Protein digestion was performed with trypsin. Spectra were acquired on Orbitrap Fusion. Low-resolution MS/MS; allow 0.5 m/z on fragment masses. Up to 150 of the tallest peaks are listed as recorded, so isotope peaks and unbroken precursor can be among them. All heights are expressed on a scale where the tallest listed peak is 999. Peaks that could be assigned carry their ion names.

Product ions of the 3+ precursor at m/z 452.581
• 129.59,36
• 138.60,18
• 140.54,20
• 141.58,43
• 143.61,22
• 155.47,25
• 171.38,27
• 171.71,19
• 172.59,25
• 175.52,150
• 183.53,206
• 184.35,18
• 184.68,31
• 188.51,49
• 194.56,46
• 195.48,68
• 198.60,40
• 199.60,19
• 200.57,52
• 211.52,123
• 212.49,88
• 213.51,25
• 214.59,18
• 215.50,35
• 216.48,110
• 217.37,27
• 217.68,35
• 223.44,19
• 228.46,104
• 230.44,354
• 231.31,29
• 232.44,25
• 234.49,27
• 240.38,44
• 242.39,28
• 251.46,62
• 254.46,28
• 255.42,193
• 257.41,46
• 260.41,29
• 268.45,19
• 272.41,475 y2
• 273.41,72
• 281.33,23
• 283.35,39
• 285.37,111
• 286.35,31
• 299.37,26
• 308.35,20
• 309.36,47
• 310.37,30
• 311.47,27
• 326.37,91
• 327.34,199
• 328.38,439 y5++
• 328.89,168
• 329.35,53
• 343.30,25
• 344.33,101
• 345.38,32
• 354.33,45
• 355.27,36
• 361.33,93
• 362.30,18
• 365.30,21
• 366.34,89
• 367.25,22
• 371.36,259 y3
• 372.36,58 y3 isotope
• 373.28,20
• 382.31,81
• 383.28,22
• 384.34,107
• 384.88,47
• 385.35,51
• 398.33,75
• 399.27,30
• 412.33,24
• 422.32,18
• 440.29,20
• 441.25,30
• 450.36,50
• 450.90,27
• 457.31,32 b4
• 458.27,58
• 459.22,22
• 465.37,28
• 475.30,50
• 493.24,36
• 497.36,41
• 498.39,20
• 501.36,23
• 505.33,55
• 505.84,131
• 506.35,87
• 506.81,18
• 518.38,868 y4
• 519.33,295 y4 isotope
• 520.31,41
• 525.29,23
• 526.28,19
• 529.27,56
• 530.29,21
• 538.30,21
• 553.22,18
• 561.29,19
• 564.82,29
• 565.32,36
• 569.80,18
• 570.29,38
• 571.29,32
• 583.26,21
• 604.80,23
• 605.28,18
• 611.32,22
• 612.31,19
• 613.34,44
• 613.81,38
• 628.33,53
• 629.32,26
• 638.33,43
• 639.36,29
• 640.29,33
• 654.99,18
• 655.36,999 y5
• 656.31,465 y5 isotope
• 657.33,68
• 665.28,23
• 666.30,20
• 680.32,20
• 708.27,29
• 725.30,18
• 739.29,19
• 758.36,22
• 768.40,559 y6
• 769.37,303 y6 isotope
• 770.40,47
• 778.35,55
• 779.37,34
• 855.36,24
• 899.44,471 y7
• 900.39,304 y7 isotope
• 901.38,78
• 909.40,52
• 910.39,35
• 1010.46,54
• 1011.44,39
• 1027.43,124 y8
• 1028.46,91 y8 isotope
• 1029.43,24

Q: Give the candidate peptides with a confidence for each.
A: LNTQMIHFVPR (confident)

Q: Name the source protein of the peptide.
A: Nitrogenase iron protein (nifH, O34106), residues 202 to 212.

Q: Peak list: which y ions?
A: y2, y3, y4, y5, y6, y7 and y8.

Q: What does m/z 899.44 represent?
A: The m/z 899.44 peak is y7, meaning the last 7 residues (MIHFVPR), charge 1+.

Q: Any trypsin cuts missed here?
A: Missed cleavages: none.